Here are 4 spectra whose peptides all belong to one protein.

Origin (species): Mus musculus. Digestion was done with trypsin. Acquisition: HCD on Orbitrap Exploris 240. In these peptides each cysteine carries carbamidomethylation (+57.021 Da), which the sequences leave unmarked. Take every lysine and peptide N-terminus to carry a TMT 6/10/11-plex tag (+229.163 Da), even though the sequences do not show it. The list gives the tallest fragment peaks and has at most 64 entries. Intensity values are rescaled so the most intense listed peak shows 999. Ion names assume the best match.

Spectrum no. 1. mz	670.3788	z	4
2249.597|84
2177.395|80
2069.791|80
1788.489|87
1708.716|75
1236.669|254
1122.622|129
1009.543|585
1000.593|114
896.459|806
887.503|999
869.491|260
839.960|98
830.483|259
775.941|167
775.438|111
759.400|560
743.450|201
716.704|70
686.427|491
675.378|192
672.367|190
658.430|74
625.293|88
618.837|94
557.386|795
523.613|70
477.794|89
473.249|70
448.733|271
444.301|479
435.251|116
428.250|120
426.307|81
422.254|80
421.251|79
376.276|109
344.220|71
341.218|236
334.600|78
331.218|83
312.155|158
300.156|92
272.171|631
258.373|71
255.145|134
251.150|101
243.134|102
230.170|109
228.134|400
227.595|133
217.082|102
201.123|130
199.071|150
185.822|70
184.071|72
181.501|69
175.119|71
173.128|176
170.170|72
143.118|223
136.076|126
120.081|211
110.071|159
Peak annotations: [(175.119, "y1 +R"), (272.171, "y2 +P"), (672.367, "y6"), (759.400, "y7 +S"), (896.459, "y8 +H"), (448.733, "y8^2"), (1009.543, "y9 +I"), (1122.622, "y10 +I"), (1236.669, "y11 +N"), (618.837, "y11^2"), (675.378, "y12^2 +I"), (775.438, "y14^2 +SI"), (839.960, "y15^2 +E"), (331.218, "b1 +T"), (444.301, "b2 +L"), (557.386, "b3 +L"), (686.427, "b4 +E"), (743.450, "b5 +G"), (830.483, "b6 +S"), (887.503, "b7 +G"), (1000.593, "b8 +L"), (255.145, "y2-NH3"), (869.491, "b7-H2O"), (658.430, "a4"), (173.128, "int SI-CO"), (199.071, "int ES-H2O"), (201.123, "int SI"), (217.082, "int ES"), (228.134, "int IN"), (243.134, "int LE"), (251.150, "int IH"), (300.156, "int LEG"), (341.218, "int IIN"), (428.250, "int SIIN"), (110.071, "H immonium"), (230.170, "tag ion"), (775.941, "y14^2+i")]
Potential peptides:
  TLLEGSGLESIINIIHSSLAEPR - 99%

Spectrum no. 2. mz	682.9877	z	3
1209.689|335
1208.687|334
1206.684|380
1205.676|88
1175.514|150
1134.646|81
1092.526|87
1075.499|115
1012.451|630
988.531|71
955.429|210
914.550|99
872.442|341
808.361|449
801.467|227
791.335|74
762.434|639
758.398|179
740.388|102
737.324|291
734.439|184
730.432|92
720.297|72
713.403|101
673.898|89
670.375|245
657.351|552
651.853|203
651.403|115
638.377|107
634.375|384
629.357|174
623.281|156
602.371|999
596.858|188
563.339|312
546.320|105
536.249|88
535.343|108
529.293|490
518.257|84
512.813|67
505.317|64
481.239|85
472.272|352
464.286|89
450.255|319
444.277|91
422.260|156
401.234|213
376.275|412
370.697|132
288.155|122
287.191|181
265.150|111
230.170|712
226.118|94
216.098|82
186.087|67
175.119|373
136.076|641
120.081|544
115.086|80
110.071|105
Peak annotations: [(175.119, "y1 +R"), (536.249, "y4 +TME"), (623.281, "y5 +S"), (737.324, "y6 +N"), (808.361, "y7 +A"), (955.429, "y8 +F"), (1012.451, "y9 +G"), (1175.514, "y10 +Y"), (287.191, "b1 +G"), (401.234, "b2 +N"), (472.272, "b3 +A"), (529.293, "b4 +G"), (657.351, "b5 +Q"), (758.398, "b6 +T"), (872.442, "b7 +N"), (1092.526, "b9 +YG"), (720.297, "y6-NH3"), (791.335, "y7-NH3"), (740.388, "b6-H2O"), (1075.499, "b9-NH3"), (444.277, "a3"), (629.357, "a5"), (186.087, "int NA"), (216.098, "int TN"), (120.081, "F immonium"), (136.076, "Y immonium"), (230.170, "tag ion")]
Potential peptides:
  GNAGQTNYGFANSTMER - 99%

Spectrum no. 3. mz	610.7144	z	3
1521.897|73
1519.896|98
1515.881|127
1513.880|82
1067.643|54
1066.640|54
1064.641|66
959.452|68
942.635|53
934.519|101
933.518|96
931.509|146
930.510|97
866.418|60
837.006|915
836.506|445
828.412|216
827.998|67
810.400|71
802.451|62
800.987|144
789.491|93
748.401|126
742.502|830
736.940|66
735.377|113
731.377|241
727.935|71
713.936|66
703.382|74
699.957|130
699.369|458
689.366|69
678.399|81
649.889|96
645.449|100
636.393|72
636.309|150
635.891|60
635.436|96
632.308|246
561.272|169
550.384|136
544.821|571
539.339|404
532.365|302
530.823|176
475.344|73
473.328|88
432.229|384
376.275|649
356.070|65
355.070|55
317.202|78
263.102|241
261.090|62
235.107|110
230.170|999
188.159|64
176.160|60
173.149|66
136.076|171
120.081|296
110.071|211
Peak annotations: [(376.275, "y1 +K"), (475.344, "y2 +V"), (532.365, "y3 +G"), (645.449, "y4 +L"), (742.502, "y5 +P"), (550.384, "y6^2 +K"), (635.436, "y8^2 +AV"), (699.957, "y9^2 +E"), (317.202, "b1 +S"), (432.229, "b2 +D"), (561.272, "b3 +E"), (632.308, "b4 +A"), (731.377, "b5 +V"), (544.821, "b6^2 +K"), (649.889, "b8^2 +PL"), (678.399, "b9^2 +G"), (727.935, "b10^2 +V"), (703.382, "a5"), (230.170, "tag ion")]
Potential peptides:
  SDEAVKPLGVK - 99%

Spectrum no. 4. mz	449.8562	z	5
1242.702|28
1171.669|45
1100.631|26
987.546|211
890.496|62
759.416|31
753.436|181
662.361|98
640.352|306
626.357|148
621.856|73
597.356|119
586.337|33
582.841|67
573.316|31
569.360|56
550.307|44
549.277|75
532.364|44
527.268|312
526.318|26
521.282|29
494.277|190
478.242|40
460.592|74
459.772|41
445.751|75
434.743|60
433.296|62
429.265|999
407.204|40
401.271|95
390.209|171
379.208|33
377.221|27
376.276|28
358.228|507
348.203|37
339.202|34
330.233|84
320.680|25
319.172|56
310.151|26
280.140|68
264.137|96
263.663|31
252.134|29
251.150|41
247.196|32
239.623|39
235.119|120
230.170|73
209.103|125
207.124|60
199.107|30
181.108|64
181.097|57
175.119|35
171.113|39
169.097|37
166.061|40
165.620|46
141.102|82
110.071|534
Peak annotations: [(175.119, "y1 +R"), (319.172, "y3 +SG"), (390.209, "y4 +A"), (527.268, "y5 +H"), (264.137, "y5^2"), (640.352, "y6 +L"), (320.680, "y6^2"), (753.436, "y7 +L"), (377.221, "y7^2"), (890.496, "y8 +H"), (445.751, "y8^2"), (987.546, "y9 +P"), (494.277, "y9^2"), (1100.631, "y10 +L"), (1171.669, "y11 +A"), (586.337, "y11^2"), (1242.702, "y12 +A"), (621.856, "y12^2"), (460.592, "y13^3 +H"), (550.307, "y16^3 +PTA"), (358.228, "b1 +Q"), (429.265, "b2 +A"), (526.318, "b3 +P"), (597.356, "b4 +A"), (573.316, "b10^2"), (330.233, "a1"), (401.271, "a2"), (569.360, "a4"), (141.102, "int AP-CO"), (169.097, "int AP"), (171.113, "int PT-CO"), (181.097, "int PT-H2O"), (181.108, "int AH-CO"), (199.107, "int PT"), (207.124, "int PH-CO"), (209.103, "int AH"), (235.119, "int PH"), (251.150, "int HL"), (280.140, "int AHA"), (310.151, "int TAH"), (348.203, "int LPH"), (407.204, "int PTAH"), (478.242, "int PTAHA"), (549.277, "int PTAHAA"), (110.071, "H immonium"), (230.170, "tag ion")]
Potential peptides:
  QAPAPTAHAALPHLLHASGR - 99%

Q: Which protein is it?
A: Fatty acid synthase (Fasn, P19096).